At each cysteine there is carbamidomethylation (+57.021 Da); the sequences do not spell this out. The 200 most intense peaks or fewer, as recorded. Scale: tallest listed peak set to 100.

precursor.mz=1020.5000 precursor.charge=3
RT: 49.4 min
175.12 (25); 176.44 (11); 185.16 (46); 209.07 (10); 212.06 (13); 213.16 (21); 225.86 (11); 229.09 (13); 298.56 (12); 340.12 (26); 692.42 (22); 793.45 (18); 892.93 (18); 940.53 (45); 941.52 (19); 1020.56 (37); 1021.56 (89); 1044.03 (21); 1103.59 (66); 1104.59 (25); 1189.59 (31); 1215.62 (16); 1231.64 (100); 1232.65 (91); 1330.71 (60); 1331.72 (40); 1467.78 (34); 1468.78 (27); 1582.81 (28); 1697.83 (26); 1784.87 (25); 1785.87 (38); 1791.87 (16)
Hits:
- VINNQNSGFSTLSDDHVQYFTYQILR, 90%
Formula: C136H203N37O44
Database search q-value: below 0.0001
From protein: Mitogen-activated protein kinase KSS1 (KSS1, P14681)
Residues: 104-129
Protein's organism: Saccharomyces cerevisiae
Precursor neutral mass: 3058.478 Da
Marked peaks: 175.12 y1, 185.16 a2, 213.16 b2, 229.09 internal NN, 692.42 y5, 793.45 y6, 892.93 y14²⁺, 940.53 y7, 1103.59 y8, 1104.59 y8 iso1, 1231.64 y9, 1232.65 y9 iso1, 1330.71 y10, 1331.72 y10 iso1, 1467.78 y11, 1468.78 y11 iso1, 1582.81 y12, 1697.83 y13, 1784.87 y14, 1785.87 y14 iso1

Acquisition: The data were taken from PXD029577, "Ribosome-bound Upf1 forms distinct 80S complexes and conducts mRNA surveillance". Origin (species): Saccharomyces cerevisiae. Conditions of this sample: method: Orbitrap Fusion Lumos, C-terminal FLAG tag dataset. The peptides come from proteins digested with trypsin.